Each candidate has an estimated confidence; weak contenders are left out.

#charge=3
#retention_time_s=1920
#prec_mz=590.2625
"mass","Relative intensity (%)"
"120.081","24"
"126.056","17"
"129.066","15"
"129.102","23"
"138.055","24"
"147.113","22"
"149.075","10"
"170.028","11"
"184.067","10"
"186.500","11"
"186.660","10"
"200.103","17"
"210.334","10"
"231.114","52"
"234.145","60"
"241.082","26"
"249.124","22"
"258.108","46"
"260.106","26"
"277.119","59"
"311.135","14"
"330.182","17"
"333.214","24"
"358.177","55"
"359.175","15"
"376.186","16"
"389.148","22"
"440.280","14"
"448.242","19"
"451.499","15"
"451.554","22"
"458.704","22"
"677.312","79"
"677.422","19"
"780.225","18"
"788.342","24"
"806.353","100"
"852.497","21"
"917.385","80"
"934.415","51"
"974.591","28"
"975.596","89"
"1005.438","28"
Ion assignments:
- F immonium, 120.081
- y1-H2O, 129.102
- y1, 147.113
- internal AQ, 200.103
- y2, 234.145
- a2, 249.124
- internal QE, 258.108
- internal MQ, 260.106
- b2, 277.119
- y3, 333.214
- b3-H2O, 358.177
- internal VMQ, 359.175
- b3, 376.186
- internal MQE, 389.148
- y4, 448.242
- y8-H2O++, 458.704
- y6, 677.312
- y7-H2O, 788.342
- y7, 806.353
- y8-NH3, 917.385
- y8, 934.415
Putative IDs: {"EFVMQEAQQ[Deamidated]NDDVSK": "confident, 98%"}
Modifications: deamidation on Q9
Theoretical neutral mass: 1767.7621 Da
Matched intensity: 63%
Backbone bonds with an ion: 9 of 14
Protein: Serine/threonine-protein phosphatase 4 regulatory subunit 3A (PPP4R3A, Q6IN85)
Residues: 398-412
Organism: Homo sapiens
Order taken from the database: E1-F2, M4-A7, N10-D11

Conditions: Sample source (organism): Homo sapiens. Digest: trypsin. Fragmentation type: HCD.